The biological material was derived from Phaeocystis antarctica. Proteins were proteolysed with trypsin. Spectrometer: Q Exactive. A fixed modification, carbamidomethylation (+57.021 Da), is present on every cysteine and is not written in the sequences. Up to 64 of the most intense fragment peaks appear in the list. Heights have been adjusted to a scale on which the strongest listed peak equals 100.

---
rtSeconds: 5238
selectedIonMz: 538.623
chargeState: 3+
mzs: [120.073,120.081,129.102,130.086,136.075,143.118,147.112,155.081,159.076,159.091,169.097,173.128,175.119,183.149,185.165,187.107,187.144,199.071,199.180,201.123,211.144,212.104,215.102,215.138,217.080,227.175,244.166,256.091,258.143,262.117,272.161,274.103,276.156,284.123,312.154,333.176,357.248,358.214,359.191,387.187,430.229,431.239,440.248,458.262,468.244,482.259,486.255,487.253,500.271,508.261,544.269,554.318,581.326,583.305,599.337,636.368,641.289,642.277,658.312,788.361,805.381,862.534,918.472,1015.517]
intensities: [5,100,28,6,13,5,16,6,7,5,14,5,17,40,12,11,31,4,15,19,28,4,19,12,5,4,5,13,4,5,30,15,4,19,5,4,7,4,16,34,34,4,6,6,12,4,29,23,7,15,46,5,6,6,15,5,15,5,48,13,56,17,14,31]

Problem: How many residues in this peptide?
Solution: Residues: 16.

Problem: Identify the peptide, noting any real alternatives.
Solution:
#1 VDTGLIPLFNGGPGEK (confidence 99%)

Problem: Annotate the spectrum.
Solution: 120.08 = immonium F, 805.38 = y8, 658.31 = y7, 544.27 = y6, 183.15 = internal IP-CO, 387.19 = internal DTGL, 430.23 = y4, 1015.52 = y10, 272.16 = internal TGL, 486.26 = b5, 129.10 = y1-H2O, 211.14 = internal IP, 487.25 = y5, 215.10 = b2, 284.12 = internal PGE, 147.11 = y1, 508.26 = y10++, 599.34 = b6, 274.10 = internal DTG, 199.18 = internal LI-CO, 641.29 = y7-NH3, 918.47 = y9, 256.09 = internal DTG-H2O, 788.36 = y8-NH3, 468.24 = b5-H2O, 187.11 = a2, 159.08 = internal TG, 458.26 = a5, 581.33 = b6-H2O, 155.08 = internal GP, 130.09 = y1-NH3, 217.08 = internal DT, 262.12 = internal FN, 227.18 = internal LI, 258.14 = y2-H2O, 333.18 = y3, 199.07 = internal DT-H2O, 358.21 = internal PLF, 276.16 = y2, 212.10 = internal GGP